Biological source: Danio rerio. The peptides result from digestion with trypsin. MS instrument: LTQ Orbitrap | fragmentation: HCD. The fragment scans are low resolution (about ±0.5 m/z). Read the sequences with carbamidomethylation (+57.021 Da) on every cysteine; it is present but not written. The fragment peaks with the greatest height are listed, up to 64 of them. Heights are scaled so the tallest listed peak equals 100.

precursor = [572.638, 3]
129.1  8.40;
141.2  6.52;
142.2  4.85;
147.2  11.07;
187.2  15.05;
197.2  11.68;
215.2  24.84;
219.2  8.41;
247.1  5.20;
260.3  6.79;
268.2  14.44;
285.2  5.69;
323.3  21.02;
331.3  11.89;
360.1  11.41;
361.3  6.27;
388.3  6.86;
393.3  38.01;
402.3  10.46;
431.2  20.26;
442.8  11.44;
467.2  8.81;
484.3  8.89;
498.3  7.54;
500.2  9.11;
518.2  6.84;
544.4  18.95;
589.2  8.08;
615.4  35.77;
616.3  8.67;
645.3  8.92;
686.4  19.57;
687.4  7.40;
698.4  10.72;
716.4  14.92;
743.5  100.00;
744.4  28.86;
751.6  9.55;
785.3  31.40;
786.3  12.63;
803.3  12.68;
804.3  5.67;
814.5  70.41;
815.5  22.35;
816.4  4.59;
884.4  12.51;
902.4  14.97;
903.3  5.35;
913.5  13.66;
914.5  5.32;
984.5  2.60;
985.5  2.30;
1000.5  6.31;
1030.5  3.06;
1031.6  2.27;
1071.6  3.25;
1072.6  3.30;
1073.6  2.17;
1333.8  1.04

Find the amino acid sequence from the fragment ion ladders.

The 3+ precursor at m/z 572.638 corresponds to a neutral mass of 1714.892 Da.

Series: y; read from: C-terminus; start: water plus a proton (19.018):
y1 147.2: +128.2 = K/Q
y2 260.3: +113.1 = L/I
y3 331.3: +71.0 = A
y5 544.4: +213.1 = tentatively G + R, or N + V, order unknown
y6 615.4: +71.0 = A
y7 686.4: +71.0 = A
y8 743.5: +57.1 = G
y9 814.5: +71.0 = A
y10 913.5: +99.0 = V
y11 1000.5: +87.0 = S
y12 1071.6: +71.1 = A
y14 1333.8: +262.2 = tentatively D + F, or D + M(+15.99), or M + M, or V + Y, order unknown
Spacing between the final y ion and MH+: 382.1 = residues not identified by this step

Starting from a proton (1.007), the b series reads from the N-terminus:
b2 215.2: +214.2 = tentatively D + V, or L/I + T, order unknown
b? 498.3: +283.1 = tentatively P + W, order unknown
b? 645.3: +147.0 = perhaps F, or M(+15.99)
b? 716.4: +71.1 = A
b? 803.3: +86.9 = S
b? 902.4: +99.1 = V
b? 1030.5: +128.1 = tentatively K/Q, or A + G, order unknown

Given the precursor mass, the b ion at 215.2 and the y ion at 1333.8 break bonds that are 167.9 apart: tentatively A + P, order unknown
Given the precursor mass, the b ion at 498.3 and the y ion at 1333.8 break bonds that are 115.2 apart: D

Partial sequence: [214.2][167.9]D[147.0]ASVAGAA[213.1]AL(K/Q). Mass does not tell L from I, so L stands for either.

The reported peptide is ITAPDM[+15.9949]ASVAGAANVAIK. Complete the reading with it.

214.2: IT, 214.132 by calculation
167.9: AP, 168.090 by calculation
147.0: M[+15.9949], 147.035 by calculation
213.1: NV, 213.111 by calculation
The peptide's calculated mass is 1714.892 Da.

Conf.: 95%
Peaks accounted for: y1 147.2, y2 260.3, y3 331.3, y5 544.4, y6 615.4, y7 686.4, y8 743.5, y9 814.5, y10 913.5, y11 1000.5, y12 1071.6, y14 1333.8, y16(2+) 751.6, b2 215.2, b5 498.3, b6 645.3, b6(2+) 323.3, b7 716.4, b8 803.3, b8(2+) 402.3, b9 902.4, b11 1030.5, y1-H2O 129.1, b2-H2O 197.2, b3-H2O 268.2, b7-H2O 698.4, b9-H2O 884.4, b9-H2O(2+) 442.8, a2 187.2, b17(2+) or b8-H2O 785.3, y6 13C 616.3, y7 13C 687.4, y8 13C 744.4, b8 13C 804.3, y9 13C 815.5, b9 13C 903.3, y10 13C 914.5, b11 13C 1031.6